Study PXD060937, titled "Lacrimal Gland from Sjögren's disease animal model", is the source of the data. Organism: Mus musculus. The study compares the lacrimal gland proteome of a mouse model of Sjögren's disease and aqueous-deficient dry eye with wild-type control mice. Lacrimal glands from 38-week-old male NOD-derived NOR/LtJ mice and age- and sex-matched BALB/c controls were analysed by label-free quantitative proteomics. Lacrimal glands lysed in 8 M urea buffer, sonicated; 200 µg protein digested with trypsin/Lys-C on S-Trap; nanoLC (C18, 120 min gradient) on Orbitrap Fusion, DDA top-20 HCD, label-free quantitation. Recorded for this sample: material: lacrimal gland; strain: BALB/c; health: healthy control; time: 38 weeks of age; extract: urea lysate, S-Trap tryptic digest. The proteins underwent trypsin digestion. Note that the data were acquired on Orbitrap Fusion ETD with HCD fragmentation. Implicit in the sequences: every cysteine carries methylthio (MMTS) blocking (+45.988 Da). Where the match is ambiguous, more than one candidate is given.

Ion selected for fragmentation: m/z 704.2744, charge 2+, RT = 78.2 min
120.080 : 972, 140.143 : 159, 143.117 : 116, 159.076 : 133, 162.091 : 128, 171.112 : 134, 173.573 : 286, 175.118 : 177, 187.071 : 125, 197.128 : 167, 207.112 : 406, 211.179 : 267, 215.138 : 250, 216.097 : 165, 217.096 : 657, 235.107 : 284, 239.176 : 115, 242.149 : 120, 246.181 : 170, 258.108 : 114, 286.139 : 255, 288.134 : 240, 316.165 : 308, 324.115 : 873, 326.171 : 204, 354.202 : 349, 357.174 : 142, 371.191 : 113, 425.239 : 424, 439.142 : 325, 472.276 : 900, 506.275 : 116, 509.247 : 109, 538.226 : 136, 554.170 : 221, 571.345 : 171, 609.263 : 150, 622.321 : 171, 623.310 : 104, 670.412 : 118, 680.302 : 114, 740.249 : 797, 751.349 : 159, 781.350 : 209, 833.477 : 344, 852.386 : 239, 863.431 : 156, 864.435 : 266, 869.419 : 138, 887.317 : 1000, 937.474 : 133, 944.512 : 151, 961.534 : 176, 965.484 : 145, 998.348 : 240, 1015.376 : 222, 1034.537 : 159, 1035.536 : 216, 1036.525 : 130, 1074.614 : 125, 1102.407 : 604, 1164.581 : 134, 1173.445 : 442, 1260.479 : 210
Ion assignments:
175.12 y(1) +R
324.12 y(2) +C
439.14 y(3) +D
554.17 y(4) +D
740.25 y(5) +W
887.32 y(6) +F
1015.38 y(7) +Q
1102.41 y(8) +S
1173.45 y(9) +A
1260.48 y(10) +S
235.11 b(2) +FS
998.35 y(7)-NH3
217.10 b(2)-H2O
288.13 b(3)-H2O
207.11 a(2)
159.08 internal-SA
216.10 internal-SQ
120.08 imm. F
Possible identities:
1. FSASQFWDDCR - almost certain
PTMs: only the fixed ones; Mass error: -2.9 ppm; Explained intensity: 47%; Protein: Long-chain fatty acid transport protein 2 (Slc27a2, O35488); Protein's organism: Mus musculus; Observed mass: 1406.534 Da
Likely co-fragmented peptide: FSVLQYVVPEVK [z=2] - y(2) 246.18, y(4) 472.28, y(5) 571.35, y(6) 670.41, y(7) 833.48, y(8) 961.53, y(9) 1074.61